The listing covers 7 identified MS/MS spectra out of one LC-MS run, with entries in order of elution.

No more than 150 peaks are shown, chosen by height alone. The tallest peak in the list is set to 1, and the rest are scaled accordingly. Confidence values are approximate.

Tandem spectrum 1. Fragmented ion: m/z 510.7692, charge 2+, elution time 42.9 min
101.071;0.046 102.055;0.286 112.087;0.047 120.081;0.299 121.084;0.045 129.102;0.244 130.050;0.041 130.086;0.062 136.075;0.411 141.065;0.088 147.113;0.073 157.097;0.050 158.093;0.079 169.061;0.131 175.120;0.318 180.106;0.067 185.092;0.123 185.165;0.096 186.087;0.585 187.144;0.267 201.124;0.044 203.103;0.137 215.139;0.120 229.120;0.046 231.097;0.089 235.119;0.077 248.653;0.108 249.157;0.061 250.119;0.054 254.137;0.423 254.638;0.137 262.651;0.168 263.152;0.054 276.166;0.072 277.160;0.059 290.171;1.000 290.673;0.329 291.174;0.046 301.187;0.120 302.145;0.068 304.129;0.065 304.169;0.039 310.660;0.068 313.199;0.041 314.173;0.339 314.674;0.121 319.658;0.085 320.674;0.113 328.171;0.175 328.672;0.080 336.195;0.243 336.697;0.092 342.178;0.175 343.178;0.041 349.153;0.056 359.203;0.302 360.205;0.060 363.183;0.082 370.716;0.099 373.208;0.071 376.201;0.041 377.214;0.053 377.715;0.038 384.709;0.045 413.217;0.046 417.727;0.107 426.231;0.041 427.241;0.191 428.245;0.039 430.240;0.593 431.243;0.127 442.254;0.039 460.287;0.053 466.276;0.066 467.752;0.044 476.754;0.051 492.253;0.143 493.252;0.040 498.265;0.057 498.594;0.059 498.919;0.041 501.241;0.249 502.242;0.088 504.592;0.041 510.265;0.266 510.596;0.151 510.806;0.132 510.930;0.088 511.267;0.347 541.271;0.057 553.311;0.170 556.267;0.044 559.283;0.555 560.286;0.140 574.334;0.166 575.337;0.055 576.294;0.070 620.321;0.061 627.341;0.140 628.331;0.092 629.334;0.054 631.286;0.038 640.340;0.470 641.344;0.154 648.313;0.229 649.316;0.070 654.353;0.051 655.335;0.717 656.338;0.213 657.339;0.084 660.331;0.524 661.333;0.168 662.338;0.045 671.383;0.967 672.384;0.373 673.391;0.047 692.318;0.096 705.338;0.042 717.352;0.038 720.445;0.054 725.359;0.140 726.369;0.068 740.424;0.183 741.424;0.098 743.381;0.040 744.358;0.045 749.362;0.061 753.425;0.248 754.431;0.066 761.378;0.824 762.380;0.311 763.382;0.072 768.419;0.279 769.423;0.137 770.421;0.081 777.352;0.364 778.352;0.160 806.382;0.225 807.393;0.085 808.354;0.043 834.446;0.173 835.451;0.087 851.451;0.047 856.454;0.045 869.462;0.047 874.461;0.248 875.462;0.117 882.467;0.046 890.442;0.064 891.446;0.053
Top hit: ANYPNAITR selected as M+1 (prob. 0.99)
Peak identities:
ion	m/z
y1+	175.120
y2+	276.166
y4+	460.287
y5+	574.334
y6+	671.383
y6++	336.195
y7+	834.446
y7++	417.727
b2+	186.087
b3+	349.153
b6+	631.286
y6-NH3+	654.353
b2-NH3+	169.061
a2+	158.093
precursor++	510.265
immonium R-NH3	112.087
immonium Y	136.075
y6++ iso1	336.697
y5+ iso1	575.337
y6+ iso1	672.384
y6+ iso2	673.391
y7+ iso1	835.451

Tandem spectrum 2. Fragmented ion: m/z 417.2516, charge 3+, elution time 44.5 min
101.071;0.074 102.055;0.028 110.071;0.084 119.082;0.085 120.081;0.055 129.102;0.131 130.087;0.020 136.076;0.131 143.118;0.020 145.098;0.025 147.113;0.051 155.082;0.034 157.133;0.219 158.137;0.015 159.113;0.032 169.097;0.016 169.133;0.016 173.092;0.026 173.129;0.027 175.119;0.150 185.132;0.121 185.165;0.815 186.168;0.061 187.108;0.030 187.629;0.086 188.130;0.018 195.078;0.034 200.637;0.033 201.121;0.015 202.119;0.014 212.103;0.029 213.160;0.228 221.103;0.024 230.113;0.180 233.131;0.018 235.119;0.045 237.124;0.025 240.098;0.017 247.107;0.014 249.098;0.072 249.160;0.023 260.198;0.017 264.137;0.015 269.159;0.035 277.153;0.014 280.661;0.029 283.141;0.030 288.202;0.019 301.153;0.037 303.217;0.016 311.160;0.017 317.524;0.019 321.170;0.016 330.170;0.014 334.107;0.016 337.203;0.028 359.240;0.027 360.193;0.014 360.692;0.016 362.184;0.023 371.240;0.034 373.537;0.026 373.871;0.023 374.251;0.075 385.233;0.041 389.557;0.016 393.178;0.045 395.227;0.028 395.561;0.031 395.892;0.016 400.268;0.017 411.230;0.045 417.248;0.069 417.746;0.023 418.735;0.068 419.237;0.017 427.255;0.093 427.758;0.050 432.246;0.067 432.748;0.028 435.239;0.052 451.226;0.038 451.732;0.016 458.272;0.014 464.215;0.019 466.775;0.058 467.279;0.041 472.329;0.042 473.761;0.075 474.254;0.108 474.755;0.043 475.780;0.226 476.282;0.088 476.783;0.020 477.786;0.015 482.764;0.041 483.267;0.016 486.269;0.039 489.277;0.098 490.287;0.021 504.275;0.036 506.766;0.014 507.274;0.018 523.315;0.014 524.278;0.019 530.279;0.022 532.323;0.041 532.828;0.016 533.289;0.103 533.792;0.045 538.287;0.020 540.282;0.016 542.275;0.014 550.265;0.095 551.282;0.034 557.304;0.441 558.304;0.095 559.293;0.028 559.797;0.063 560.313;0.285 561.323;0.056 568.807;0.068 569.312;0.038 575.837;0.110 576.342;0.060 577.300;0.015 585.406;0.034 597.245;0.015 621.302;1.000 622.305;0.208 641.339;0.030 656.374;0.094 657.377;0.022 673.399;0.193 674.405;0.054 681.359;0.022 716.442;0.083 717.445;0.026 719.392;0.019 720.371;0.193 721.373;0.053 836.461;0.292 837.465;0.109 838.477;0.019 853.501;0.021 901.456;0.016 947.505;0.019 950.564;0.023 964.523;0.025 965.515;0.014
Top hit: VSLPHGTGKVVR (prob. 0.85)
Peak identities:
ion	m/z
y1+	175.119
y7+	716.442
y8+	853.501
y8++	427.255
y9++	475.780
y9+++	317.524
y10++	532.323
y11++	575.837
b2+	187.108
y9-H2O++	466.775
y10-H2O++	523.315
b2-H2O+	169.097
a2+	159.113
precursor+++	417.248
immonium H	110.071
y8++ iso1	427.758
y9-H2O++ iso1	467.279
y9++ iso1	476.282
y9++ iso2	476.783
y10++ iso1	532.828
y11++ iso1	576.342
y7+ iso1	717.445

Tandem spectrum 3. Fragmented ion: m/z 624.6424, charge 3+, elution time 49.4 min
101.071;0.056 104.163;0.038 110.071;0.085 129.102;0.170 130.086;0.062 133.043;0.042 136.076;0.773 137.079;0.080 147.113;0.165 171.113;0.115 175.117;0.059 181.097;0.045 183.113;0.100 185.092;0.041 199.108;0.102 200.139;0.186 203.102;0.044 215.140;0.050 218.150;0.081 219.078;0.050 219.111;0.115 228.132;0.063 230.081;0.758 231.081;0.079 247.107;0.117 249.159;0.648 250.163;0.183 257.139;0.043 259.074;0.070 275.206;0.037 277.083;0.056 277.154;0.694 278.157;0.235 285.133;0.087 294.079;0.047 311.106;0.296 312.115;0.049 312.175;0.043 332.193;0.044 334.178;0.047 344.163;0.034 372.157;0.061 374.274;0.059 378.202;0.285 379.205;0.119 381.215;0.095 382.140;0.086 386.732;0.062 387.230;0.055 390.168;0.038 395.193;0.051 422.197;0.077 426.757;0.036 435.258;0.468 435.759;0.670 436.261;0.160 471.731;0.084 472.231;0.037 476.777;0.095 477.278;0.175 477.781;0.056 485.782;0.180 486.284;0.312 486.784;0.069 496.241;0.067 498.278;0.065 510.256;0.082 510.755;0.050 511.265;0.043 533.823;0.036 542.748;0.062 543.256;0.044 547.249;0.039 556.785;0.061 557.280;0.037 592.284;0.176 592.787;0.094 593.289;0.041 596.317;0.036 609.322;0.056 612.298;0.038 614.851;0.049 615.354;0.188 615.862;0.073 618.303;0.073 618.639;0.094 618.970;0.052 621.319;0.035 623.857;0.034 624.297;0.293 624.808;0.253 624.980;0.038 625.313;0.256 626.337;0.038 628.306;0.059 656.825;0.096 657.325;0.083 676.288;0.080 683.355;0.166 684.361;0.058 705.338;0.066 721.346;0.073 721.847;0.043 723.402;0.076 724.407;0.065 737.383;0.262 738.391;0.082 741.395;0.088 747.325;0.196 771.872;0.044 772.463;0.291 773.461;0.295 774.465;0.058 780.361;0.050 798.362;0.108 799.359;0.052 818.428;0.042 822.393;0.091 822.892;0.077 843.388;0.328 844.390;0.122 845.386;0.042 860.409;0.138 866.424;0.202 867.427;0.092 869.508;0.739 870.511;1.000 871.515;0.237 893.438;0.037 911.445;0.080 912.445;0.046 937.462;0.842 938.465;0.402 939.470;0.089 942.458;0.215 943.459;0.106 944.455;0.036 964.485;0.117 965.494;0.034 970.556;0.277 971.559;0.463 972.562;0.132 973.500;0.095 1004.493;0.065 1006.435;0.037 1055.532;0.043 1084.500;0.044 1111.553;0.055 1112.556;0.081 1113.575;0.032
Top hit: QVTTEAEGIVC(cam)GQSVHR selected as M+1 (prob. 0.90)
Peak identities:
ion	m/z
y1+	175.117
y2+	312.175
y4+	498.278
y5+	626.337
y6+	683.355
y7+	843.388
y7++	422.197
y8+	942.458
y8++	471.731
y9+	1055.532
y10+	1112.556
y10++	556.785
y12++	656.825
y13++	721.346
y14++	771.872
y15++	822.393
b2+	228.132
b6-H2O+	612.298
b8-H2O+	798.362
b9-H2O+	911.445
a1+	101.071
a2+	200.139
precursor-H2O+++	618.303
precursor-NH3+++	618.639
immonium H	110.071
immonium C(cam)	133.043
y8++ iso1	472.231
precursor-NH3+++ iso1	618.970
y12++ iso1	657.325
y6+ iso1	684.361
y13++ iso1	721.847
b8-H2O+ iso1	799.359
y15++ iso1	822.892
y7+ iso1	844.390
y7+ iso2	845.386
b9-H2O+ iso1	912.445
y8+ iso1	943.459
y8+ iso2	944.455

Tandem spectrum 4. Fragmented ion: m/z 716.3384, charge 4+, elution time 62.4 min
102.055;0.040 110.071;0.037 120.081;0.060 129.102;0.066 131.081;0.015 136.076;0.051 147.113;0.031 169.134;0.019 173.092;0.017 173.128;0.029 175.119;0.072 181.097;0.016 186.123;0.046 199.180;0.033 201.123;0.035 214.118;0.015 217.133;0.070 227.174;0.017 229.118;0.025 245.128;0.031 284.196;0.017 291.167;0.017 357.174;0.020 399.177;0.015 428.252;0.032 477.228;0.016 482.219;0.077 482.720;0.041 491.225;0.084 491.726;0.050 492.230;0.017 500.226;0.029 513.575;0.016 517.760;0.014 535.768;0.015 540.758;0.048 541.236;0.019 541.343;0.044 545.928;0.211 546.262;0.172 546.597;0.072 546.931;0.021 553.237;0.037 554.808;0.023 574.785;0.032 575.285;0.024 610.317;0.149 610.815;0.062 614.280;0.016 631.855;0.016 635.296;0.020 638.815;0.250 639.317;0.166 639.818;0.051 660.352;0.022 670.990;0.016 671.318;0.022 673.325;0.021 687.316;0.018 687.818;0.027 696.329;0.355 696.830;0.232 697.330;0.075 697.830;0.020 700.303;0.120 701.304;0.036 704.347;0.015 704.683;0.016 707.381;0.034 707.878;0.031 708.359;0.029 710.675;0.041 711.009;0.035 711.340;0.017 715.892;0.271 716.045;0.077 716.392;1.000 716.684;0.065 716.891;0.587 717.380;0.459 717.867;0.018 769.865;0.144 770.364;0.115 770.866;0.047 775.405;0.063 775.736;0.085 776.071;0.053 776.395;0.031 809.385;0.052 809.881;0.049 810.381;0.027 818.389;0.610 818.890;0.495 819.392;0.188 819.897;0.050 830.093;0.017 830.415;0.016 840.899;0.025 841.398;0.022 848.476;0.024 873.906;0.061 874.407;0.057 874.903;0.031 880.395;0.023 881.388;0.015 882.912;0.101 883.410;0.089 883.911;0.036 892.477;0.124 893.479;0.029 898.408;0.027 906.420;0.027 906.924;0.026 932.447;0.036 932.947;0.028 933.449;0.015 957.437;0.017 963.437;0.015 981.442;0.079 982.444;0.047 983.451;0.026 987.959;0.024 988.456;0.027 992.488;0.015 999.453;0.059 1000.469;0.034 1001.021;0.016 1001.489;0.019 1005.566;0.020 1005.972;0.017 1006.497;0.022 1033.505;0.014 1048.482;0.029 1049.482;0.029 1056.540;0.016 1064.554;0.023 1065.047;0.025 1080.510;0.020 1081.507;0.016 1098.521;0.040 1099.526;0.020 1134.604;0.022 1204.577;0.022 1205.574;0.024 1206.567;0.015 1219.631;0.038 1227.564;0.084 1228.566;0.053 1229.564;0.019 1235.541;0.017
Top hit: AETHNFPTTVEPFN(deam)GASTGTGGEIRDR (prob. 0.99)
Peak identities:
ion	m/z
y1+	175.119
y11++	574.785
y13++	638.815
y14++	696.329
y15++	769.865
y15+++	513.575
y16++	818.389
y16+++	545.928
y17++	882.912
y18++	932.447
b5+	553.237
b6+	700.303
b7++	399.177
b8+	898.408
b9+	999.453
b9++	500.226
b10+	1098.521
b11+	1227.564
b11++	614.280
y14-H2O++	687.316
y14-NH3++	687.818
y16-H2O++	809.385
y17-H2O++	873.906
b8-H2O+	880.395
b9-H2O+	981.442
b9-H2O++	491.225
b10-H2O+	1080.510
b10-H2O++	540.758
a2+	173.092
TV-CO internal	173.128
TV internal	201.123
FP-CO internal	217.133
VE internal	229.118
FP internal	245.128
GGEI internal	357.174
immonium E	102.055
immonium H	110.071
immonium F	120.081
b9-H2O++ iso1	491.726
b9-H2O++ iso2	492.230
y16+++ iso1	546.262
y16+++ iso2	546.597
y16+++ iso3	546.931
y11++ iso1	575.285
y13++ iso1	639.317
y13++ iso2	639.818
y14++ iso1	696.830
y14++ iso2	697.330
y14++ iso3	697.830
b6+ iso1	701.304
y15++ iso1	770.364
y15++ iso2	770.866
y16-H2O++ iso1	809.881
y16-H2O++ iso2	810.381
y16++ iso1	818.890
y16++ iso2	819.392
y16++ iso3	819.897
y17-H2O++ iso1	874.407
y17-H2O++ iso2	874.903
y17++ iso1	883.410
y17++ iso2	883.911
y18++ iso1	932.947
y18++ iso2	933.449
b9-H2O+ iso1	982.444
b9-H2O+ iso2	983.451
b10-H2O+ iso1	1081.507
b10+ iso1	1099.526
b11+ iso1	1228.566
b11+ iso2	1229.564

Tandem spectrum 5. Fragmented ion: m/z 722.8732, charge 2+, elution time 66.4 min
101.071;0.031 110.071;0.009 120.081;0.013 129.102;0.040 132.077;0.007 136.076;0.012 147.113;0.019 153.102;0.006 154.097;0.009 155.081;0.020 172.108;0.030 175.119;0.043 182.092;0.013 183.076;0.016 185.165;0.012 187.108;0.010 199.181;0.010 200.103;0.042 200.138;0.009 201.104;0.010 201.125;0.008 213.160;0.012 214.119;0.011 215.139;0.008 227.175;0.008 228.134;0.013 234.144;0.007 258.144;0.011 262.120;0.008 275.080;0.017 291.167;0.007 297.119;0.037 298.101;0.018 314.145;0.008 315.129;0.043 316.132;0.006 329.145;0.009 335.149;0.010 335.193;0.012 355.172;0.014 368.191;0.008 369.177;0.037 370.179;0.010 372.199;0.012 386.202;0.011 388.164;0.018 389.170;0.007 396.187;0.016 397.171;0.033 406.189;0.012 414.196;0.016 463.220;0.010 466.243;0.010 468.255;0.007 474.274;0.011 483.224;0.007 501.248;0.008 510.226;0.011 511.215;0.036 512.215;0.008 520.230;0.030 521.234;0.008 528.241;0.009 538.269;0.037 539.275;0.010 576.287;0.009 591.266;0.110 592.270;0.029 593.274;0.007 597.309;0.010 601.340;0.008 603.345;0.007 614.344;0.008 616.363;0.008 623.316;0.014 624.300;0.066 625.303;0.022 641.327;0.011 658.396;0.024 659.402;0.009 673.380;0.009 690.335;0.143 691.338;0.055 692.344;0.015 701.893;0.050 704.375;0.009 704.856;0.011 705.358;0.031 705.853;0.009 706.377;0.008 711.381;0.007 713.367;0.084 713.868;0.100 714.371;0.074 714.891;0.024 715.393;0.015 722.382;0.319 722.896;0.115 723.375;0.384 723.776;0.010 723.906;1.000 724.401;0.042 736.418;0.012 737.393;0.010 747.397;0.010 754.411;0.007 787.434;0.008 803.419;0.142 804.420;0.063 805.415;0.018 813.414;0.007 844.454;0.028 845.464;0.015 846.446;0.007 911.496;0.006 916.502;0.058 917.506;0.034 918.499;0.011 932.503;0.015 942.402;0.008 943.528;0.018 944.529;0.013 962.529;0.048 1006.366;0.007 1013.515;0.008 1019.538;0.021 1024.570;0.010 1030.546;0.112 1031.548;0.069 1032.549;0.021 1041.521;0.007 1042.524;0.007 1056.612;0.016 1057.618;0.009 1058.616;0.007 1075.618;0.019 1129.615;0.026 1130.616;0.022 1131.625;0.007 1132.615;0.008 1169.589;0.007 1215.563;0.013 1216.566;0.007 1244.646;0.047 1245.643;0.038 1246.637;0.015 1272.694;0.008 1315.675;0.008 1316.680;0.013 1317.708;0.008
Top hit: QADVNLLVANAC(cam)R selected as M+1 (prob. 0.99)
Peak identities:
ion	m/z
y1+	175.119
y2+	335.149
y3+	406.189
y4+	520.230
y5+	591.266
y6+	690.335
y7+	803.419
y8+	916.502
y9+	1030.546
y10+	1129.615
y11+	1244.646
y12+	1315.675
b2+	200.103
b3+	315.129
b4+	414.196
b5+	528.241
b6+	641.327
b7+	754.411
y9-NH3+	1013.515
b2-H2O+	182.092
b2-NH3+	183.076
b3-H2O+	297.119
b3-NH3+	298.101
b4-H2O+	396.187
b4-NH3+	397.171
b5-H2O+	510.226
b5-NH3+	511.215
b6-H2O+	623.316
b6-NH3+	624.300
a1+	101.071
a2+	172.108
a4+	386.202
precursor-H2O++	713.367
LV-CO internal	185.165
LL-CO internal	199.181
NL-CO internal	200.138
LV internal	213.160
VN internal	214.119
LL internal	227.175
NL internal	228.134
DVN internal	329.145
b2+ iso1	201.104
b3+ iso1	316.132
b5-NH3+ iso1	512.215
y4+ iso1	521.234
y5+ iso1	592.270
y5+ iso2	593.274
b6-NH3+ iso1	625.303
y6+ iso1	691.338
y6+ iso2	692.344
precursor-H2O++ iso1	713.868
precursor-H2O++ iso2	714.371
y7+ iso1	804.420
y8+ iso1	917.506
y9+ iso1	1031.548
y9+ iso2	1032.549
y10+ iso1	1130.616
y10+ iso2	1131.625
y11+ iso1	1245.643
y11+ iso2	1246.637
y12+ iso1	1316.680

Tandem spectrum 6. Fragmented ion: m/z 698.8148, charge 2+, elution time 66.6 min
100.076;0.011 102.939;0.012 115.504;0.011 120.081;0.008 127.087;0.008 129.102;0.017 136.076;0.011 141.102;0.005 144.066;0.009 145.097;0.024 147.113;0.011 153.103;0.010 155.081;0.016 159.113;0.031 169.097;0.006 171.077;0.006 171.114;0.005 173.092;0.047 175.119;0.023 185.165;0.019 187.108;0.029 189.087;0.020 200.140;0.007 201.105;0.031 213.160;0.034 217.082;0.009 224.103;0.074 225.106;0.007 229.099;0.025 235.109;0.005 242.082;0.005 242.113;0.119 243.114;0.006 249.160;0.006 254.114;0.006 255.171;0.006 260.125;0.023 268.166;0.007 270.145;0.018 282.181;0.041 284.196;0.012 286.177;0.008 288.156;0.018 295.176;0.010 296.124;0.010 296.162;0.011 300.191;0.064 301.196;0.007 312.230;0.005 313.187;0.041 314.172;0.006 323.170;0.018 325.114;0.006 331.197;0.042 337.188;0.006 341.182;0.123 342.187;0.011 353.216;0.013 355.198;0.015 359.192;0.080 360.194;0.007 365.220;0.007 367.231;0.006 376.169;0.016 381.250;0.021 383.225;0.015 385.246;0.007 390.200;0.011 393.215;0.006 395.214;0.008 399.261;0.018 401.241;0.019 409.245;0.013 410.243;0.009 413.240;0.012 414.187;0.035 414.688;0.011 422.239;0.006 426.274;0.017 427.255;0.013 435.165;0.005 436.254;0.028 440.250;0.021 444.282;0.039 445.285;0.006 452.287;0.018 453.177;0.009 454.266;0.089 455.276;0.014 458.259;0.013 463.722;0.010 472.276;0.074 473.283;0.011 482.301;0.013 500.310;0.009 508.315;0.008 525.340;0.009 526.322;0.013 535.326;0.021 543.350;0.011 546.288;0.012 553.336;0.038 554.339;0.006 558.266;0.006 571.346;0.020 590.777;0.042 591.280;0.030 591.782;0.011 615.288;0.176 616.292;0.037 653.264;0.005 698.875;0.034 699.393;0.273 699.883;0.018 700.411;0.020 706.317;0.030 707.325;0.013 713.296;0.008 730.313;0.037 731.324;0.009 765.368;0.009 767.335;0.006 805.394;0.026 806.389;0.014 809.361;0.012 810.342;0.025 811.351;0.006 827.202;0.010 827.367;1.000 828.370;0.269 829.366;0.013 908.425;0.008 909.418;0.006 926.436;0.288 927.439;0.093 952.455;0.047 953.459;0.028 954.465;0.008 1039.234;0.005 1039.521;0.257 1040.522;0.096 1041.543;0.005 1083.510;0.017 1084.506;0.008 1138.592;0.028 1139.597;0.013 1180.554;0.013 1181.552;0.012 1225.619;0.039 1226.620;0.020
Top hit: DTPMFVC(cam)GVNEK (prob. 0.90)
Peak identities:
ion	m/z
y1+	147.113
y3+	390.200
y5+	546.288
y6+	706.317
y7+	805.394
y8+	952.455
y9+	1083.510
y10+	1180.554
y10++	590.777
b2+	217.082
y1-H2O+	129.102
b3-H2O+	296.124
a2+	189.087
immonium F	120.081
y10++ iso1	591.280
y10++ iso2	591.782
y6+ iso1	707.325
y8+ iso1	953.459
y8+ iso2	954.465
y9+ iso1	1084.506
y10+ iso1	1181.552

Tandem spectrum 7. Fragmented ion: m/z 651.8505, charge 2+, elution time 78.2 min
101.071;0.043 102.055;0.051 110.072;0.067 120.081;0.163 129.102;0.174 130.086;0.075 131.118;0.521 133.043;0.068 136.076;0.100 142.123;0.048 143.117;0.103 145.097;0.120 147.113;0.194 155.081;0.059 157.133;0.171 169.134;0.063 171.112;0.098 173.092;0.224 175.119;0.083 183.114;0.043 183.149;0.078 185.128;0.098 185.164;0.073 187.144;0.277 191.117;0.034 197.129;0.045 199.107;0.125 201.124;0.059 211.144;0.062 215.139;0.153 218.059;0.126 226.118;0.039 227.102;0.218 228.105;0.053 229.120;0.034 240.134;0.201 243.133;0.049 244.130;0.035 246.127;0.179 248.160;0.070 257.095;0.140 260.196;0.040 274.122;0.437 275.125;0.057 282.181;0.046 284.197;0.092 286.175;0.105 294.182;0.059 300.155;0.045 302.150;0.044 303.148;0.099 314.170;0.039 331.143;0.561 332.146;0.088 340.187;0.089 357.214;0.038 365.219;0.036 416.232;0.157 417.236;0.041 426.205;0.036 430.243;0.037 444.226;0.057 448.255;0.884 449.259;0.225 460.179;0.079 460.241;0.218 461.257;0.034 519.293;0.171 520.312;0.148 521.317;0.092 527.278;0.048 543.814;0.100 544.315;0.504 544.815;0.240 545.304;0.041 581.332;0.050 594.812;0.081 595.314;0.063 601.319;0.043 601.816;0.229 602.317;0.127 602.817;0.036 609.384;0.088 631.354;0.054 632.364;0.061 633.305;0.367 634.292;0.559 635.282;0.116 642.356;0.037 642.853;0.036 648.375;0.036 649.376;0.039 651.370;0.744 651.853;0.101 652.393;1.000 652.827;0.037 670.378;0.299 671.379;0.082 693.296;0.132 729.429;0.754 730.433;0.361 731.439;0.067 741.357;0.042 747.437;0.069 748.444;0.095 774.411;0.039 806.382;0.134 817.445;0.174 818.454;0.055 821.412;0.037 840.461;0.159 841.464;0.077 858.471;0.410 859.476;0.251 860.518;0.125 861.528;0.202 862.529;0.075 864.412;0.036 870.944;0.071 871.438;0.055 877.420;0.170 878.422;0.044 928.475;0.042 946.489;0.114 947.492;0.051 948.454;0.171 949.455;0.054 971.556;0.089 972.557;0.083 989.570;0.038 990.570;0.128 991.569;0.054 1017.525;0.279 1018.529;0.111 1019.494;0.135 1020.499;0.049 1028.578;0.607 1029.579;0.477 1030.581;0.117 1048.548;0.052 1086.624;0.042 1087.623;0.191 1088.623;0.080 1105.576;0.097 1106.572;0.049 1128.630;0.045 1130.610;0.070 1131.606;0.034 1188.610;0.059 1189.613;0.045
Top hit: LC(cam)GIEPLAPGFK selected as M+1 (prob. 0.99)
Peak identities:
ion	m/z
y1+	147.113
y2+	294.182
y4+	448.255
y5+	519.293
y7+	729.429
y7++	365.219
y8+	858.471
y9+	971.556
y10+	1028.578
y11+	1188.610
y11++	594.812
b2+	274.122
b3+	331.143
b4+	444.226
y1-H2O+	129.102
y1-NH3+	130.086
y4-H2O+	430.243
y8-H2O+	840.461
a2+	246.127
a3+	303.148
a4+	416.232
APG internal	226.118
PLA internal	282.181
GIE internal	300.155
PGF internal	302.150
IEP internal	340.187
immonium E	102.055
immonium F	120.081
immonium C(cam)	133.043
b2+ iso1	275.125
b3+ iso1	332.146
a4+ iso1	417.236
y4+ iso1	449.259
y11++ iso1	595.314
y7+ iso1	730.433
y7+ iso2	731.439
y8-H2O+ iso1	841.464
y8+ iso1	859.476
y9+ iso1	972.557
y10+ iso1	1029.579
y10+ iso2	1030.581
y11+ iso1	1189.613

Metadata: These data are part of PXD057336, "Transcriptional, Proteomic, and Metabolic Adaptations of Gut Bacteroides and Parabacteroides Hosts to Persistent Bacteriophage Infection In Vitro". Cleaved with trypsin. Peptides were fragmented with HCD and the spectra were recorded on Orbitrap Exploris 480.